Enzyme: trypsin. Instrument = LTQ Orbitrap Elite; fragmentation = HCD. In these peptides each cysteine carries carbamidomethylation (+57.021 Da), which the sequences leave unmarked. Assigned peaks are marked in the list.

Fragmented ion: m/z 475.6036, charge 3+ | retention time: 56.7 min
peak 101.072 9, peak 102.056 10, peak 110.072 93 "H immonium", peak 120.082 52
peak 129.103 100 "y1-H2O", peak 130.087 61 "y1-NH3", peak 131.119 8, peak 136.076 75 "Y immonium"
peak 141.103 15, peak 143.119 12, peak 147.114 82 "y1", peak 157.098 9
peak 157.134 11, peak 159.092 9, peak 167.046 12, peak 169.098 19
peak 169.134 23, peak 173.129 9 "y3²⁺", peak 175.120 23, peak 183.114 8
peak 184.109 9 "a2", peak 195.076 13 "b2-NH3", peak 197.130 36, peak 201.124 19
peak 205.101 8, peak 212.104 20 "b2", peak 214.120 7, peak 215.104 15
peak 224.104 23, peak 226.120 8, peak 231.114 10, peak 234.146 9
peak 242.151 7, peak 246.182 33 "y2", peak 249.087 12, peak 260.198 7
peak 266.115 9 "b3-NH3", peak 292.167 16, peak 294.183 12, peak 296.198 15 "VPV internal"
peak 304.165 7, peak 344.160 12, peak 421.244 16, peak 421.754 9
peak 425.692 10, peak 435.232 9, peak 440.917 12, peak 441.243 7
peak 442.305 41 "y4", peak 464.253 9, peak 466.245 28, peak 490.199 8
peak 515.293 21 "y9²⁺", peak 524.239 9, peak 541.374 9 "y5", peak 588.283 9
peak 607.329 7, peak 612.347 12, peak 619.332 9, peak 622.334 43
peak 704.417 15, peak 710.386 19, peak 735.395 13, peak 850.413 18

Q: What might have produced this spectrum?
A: NPAISTHYVPVVK
Confidence in the match: confident
Other possibilities: none found

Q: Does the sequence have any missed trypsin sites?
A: It has none.

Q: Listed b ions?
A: b2.

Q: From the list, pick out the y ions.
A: y1, y2, y3, y4, y5 and y9.